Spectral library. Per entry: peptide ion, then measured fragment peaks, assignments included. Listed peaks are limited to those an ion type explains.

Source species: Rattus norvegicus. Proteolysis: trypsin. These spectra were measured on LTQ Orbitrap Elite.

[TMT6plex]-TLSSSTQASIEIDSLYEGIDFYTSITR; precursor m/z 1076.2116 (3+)
1074.566	100.0 [b9-H2O]
1172.591	89.0 [y10]
1301.641	71.2 [y11]
887.471	63.0 [y7]
175.119	59.9 [y1]
1005.554	59.4 [b8]
806.455	57.4 [b6]
1464.717	56.2 [y12]
577.333	54.1 [y5]
136.076	53.6 [imm(Y)]
1334.725	52.6 [b11]
1002.506	50.7 [y8]
1092.595	49.5 [b9]
230.170	47.0 [tag ion]
934.518	46.5 [b7]
705.403	38.8 [b5]
1115.586	32.9 [y9]
618.372	32.3 [b4]
101.071	30.9 [imm(Q)]
120.081	22.3 [imm(F)]
Certainty: 0.99

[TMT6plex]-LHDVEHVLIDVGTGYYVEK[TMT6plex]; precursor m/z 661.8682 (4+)
136.076	100.0 [imm(Y)]
376.277	55.0 [y1]
700.893	48.2 [b10++]
505.320	43.4 [y2]
230.171	40.4 [tag ion]
480.760	34.9 [b6++]
586.837	27.6 [b8++]
530.295	27.3 [b7++]
604.390	26.9 [y3]
110.071	25.4 [imm(H)]
643.381	15.9 [b9++]
767.453	15.2 [y4]
823.448	11.4 [b5]
467.599	7.7 [b10+++]
595.343	6.9 [b3]
960.510	6.7 [b6]
857.975	6.2 [b14++]
102.055	5.5 [imm(E)]
487.310	5.5 [y2-H2O]
750.430	5.4 [b11++]
1059.582	4.7 [b7]
778.940	3.7 [b12++]
848.969	3.6 [b14-H2O++]
366.177	3.3 [int VEH]
820.459	2.8 [b13-H2O++]
343.255	2.5 [b1]
342.201	2.4 [int LID]
Certainty: 0.99

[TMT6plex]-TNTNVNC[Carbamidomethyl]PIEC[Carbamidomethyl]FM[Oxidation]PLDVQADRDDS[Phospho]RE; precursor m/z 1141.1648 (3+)
586.769	100.0 [y10-H3PO4++]
1033.495	76.7 [b7]
873.463	52.6 [b6]
488.211	48.8 [y4-H3PO4]
660.353	44.6 [b4]
759.420	42.6 [b5]
380.173	42.5 [y6-H3PO4++]
230.170	40.7 [tag ion]
373.184	37.3 [y3-H3PO4]
749.350	27.1 [y13-H3PO4++]
183.149	26.7 [int PI-CO]
1005.502	22.4 [a7]
133.043	20.0 [imm(C(cam))]
1372.674	19.5 [b10]
340.187	18.3 [int PIE]
331.218	17.8 [b1]
1108.504	16.2 [precursor-H3PO4+++]
1243.635	16.1 [b9]
759.344	15.9 [y6-H3PO4]
546.309	15.7 [b3]
304.162	14.8 [y2]
1172.533	13.1 [y10-H3PO4]
731.426	12.7 [a5]
211.144	12.5 [int PI]
326.171	12.1 [int PLD]
120.081	11.9 [imm(F)]
603.239	11.5 [y5-H3PO4]
1498.695	10.5 [y13-H3PO4 M+1]
500.218	10.4 [int C[Carbamidomethyl]PIE]
1215.644	9.1 [a9]
1497.697	8.9 [y13-H3PO4]
1533.708	8.5 [b11 M+1]
644.284	8.3 [y11-H3PO4++]
1532.699	7.9 [b11]
1016.470	7.8 [b7-NH3]
Certainty: 0.99